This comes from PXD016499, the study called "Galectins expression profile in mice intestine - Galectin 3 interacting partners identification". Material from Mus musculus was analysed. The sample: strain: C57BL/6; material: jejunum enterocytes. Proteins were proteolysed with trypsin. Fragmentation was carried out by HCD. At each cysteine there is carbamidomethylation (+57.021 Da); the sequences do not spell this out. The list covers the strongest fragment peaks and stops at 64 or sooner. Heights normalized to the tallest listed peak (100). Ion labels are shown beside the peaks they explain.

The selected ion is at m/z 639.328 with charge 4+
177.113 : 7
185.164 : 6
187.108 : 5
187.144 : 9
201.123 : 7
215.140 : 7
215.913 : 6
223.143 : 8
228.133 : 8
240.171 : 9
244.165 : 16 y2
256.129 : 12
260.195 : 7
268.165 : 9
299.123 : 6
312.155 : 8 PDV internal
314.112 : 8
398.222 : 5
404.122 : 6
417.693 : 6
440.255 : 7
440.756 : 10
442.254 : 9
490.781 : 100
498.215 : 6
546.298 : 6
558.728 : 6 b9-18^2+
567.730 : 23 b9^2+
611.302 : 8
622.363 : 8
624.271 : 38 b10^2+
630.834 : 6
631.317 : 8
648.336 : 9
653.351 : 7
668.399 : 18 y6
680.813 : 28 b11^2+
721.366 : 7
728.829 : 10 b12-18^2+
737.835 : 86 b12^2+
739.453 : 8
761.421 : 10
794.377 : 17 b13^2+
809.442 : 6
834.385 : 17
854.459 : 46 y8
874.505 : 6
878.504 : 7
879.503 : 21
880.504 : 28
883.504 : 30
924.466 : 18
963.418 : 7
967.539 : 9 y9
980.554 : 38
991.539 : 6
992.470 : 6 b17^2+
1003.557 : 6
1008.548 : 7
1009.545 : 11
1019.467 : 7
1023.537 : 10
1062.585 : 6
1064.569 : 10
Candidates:
1) HTQHREDDDLLNLIDAPDVLPK, strong, 90%
Mods: none | Backbone bonds with an ion: 9 of 21 | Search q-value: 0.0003 | Order not fixed by the main ion series: H1-D9, D15-A16, D18-L20, P21-K22